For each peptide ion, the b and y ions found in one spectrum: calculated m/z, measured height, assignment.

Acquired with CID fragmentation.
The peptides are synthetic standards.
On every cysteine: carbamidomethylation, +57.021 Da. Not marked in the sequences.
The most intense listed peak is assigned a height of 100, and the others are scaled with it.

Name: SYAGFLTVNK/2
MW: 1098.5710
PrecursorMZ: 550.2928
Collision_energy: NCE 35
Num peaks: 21
251.103 28 b2
261.156 5 y2
287.682 1 y5++
322.140 13 b3
360.224 7 y3
361.216 4 y6++
379.161 4 b4
389.727 1 y7++
425.245 7 y8++
461.272 26 y4
506.777 2 y9++
526.230 12 b5
574.356 27 y5
639.314 13 b6
721.424 12 y6
740.361 5 b7
778.446 43 y7
839.430 3 b8
849.483 100 y8
953.473 3 b9
1012.546 1 y9

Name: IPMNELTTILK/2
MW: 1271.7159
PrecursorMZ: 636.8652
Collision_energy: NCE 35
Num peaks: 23
211.144 1 b2
260.197 2 y2
288.192 1 y5++
342.185 1 b3
373.281 1 y3
409.255 1 y7++
456.228 1 b4
466.277 1 y8++
474.329 2 y4
531.797 2 y9++
575.376 4 y5
580.323 100 y10++
585.270 3 b5
688.460 5 y6
698.354 1 b6
799.402 1 b7
817.503 4 y7
900.450 1 b8
931.546 12 y8
1013.534 2 b9
1062.586 10 y9
1126.618 1 b10
1159.639 4 y10

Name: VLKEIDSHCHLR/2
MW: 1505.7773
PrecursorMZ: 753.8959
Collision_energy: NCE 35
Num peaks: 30
213.160 1 b2
288.203 5 y2
341.255 5 b3
393.224 1 b7++
405.195 1 y6++
425.262 14 y3
462.709 1 y7++
470.297 29 b4
519.251 3 y8++
541.769 1 b9++
583.381 20 b5
583.772 20 y9++
585.293 34 y4
610.298 2 b10++
647.820 100 y10++
666.840 3 b11++
698.408 49 b6
704.362 26 y11++
722.352 28 y5
785.440 4 b7
809.384 99 y6
922.499 18 b8
924.410 67 y7
1037.495 57 y8
1082.530 9 b9
1166.537 43 y9
1219.589 5 b10
1294.632 8 y10
1332.673 13 b11
1407.716 1 y11

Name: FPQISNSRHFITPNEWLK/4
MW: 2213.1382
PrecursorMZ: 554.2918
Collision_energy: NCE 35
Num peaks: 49
245.128 5 b2
260.197 1 y2
288.163 2 y4++
345.184 2 y5++
356.518 2 b9+++
373.187 3 b3
393.711 71 y6++
405.540 14 b10+++
428.896 3 y10+++
443.235 34 b11+++
444.235 28 y7++
446.276 8 y3
476.918 100 b12+++
480.930 2 y11+++
486.271 5 b4
509.269 8 b13+++
534.273 25 b9++
547.955 11 y13+++
573.303 1 b5
574.311 3 y9++
575.319 7 y4
576.965 1 y14+++
590.297 7 b15+++
607.807 31 b10++
614.660 5 y15+++
642.840 5 y10++
652.323 14 b16+++
657.346 36 y16+++
664.349 55 b11++
687.346 3 b6
689.362 45 y5
689.697 45 y17+++
690.018 45 b17+++
714.873 20 b12++
763.399 1 b13++
764.407 1 y12++
774.378 7 b7
786.414 67 y6
820.421 2 b14++
821.428 1 y13++
884.942 3 b15++
887.462 25 y7
921.487 1 y15++
930.479 1 b8
977.982 2 b16++
985.516 1 y16++
1000.546 1 y8
1067.538 1 b9
1147.615 1 y9

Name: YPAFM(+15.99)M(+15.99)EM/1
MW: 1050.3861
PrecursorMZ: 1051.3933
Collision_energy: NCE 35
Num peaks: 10
332.160 3 b3
426.136 19 y3
479.229 20 b4
573.172 44 y4
626.264 41 b5
720.240 58 y5
773.300 32 b6
791.277 18 y6
888.330 45 y7
902.342 100 b7

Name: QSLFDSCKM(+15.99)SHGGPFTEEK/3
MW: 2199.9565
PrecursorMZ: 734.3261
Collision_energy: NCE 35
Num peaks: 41
216.098 2 b2
253.626 1 y4++
276.155 25 y2
327.161 1 y5++
329.182 5 b3
404.198 2 y7++
405.198 2 y3
476.250 4 b4
483.721 1 b8++
501.238 11 y9++
506.246 6 y4
557.239 3 b9++
591.277 4 b5
600.755 4 b10++
618.272 11 y11++
653.314 5 y5
669.284 7 b11++
678.309 3 b6
682.319 11 y12++
726.306 34 b13++
750.367 8 y6
762.334 10 y13++
774.832 13 b14++
805.851 100 y14++
807.388 20 y7
838.340 2 b7
848.366 4 b15++
863.364 62 y15++
864.410 52 y8
898.890 4 b16++
966.435 2 b8
993.440 42 y17++
1001.469 7 y9
1027.933 11 b18++
1036.956 5 y18++
1088.501 6 y10
1113.470 1 b9
1200.502 4 b10
1235.536 2 y11
1337.561 2 b11
1451.604 1 b13